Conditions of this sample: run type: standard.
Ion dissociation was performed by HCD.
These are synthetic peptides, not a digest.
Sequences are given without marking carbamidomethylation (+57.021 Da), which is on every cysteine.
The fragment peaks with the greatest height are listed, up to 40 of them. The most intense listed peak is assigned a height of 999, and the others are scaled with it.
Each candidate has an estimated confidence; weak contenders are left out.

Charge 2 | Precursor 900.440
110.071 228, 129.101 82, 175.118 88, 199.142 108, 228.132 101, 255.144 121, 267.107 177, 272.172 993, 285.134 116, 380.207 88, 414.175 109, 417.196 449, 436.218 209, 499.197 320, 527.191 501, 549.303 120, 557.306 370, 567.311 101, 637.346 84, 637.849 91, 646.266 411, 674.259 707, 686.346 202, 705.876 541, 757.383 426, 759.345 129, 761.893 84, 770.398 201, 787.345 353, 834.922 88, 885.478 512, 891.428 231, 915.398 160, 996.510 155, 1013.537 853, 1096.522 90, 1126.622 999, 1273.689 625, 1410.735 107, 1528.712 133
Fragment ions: 110.07 is imm(H), 175.12 is y1, 255.14 is y2-NH3, 267.11 is EH internal, 272.17 is y2, 285.13 is HF internal, 414.18 is EHF internal, 499.20 is a4, 527.19 is b4, 557.31 is y5, 637.35 is y11++, 637.85 is y11++ isotope, 646.27 is a5, 674.26 is b5, 686.35 is y6, 705.88 is y12++, 757.38 is y7, 759.35 is a6, 761.89 is y13-NH3++, 770.40 is y13++, 787.35 is b6, 834.92 is y14++, 885.48 is y8, 891.43 is precursor-H2O++, 915.40 is b7, 996.51 is y9-NH3, 1013.54 is y9, 1096.52 is b9-H2O, 1126.62 is y10, 1273.69 is y11, 1410.74 is y12, 1528.71 is b13
Putative IDs:
1. MEEHFIQKAEGVEPR 99%
PTMs: none
Molecular formula: C78H122N22O25S
Calculated monoisotopic mass: 1798.8672 Da
Matched intensity: 89%
Stretches of unproven order: G11-E13